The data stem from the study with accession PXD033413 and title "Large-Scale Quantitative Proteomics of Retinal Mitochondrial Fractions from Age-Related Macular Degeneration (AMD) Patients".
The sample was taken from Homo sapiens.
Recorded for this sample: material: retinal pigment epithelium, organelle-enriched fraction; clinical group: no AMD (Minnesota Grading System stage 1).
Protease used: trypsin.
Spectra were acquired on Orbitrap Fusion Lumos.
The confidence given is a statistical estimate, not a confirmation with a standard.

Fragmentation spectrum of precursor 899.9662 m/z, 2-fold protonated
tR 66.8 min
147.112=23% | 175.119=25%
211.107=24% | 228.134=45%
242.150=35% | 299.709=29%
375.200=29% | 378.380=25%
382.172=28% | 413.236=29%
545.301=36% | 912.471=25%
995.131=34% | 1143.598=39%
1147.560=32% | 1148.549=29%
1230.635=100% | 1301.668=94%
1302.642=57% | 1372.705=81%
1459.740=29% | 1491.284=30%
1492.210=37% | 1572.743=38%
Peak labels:
mz,ion
1230.64,y12
1301.67,y13
1372.71,y14
228.13,b2
1143.60,y11
545.30,y5
242.15,internal-AVA
413.24,internal-ELAV
375.20,y3
175.12,y1
211.11,b2-17
Candidates, best first:
  VQAQAASGEELAVAVAER: 0.90
Modifications: none
Error: -2.4 ppm
Intensity explained: 56%
Cleavages seen: 8 of 17
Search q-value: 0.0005
From protein: Retinaldehyde-binding protein 1 (RLBP1, P12271)
Residues: 70-87
Protein's organism: Homo sapiens
Specificity: one end was not made by the enzyme
Residues the ladder does not order: V1-Q2, A3-Q4, G8-V13, A14-V15, A16-E17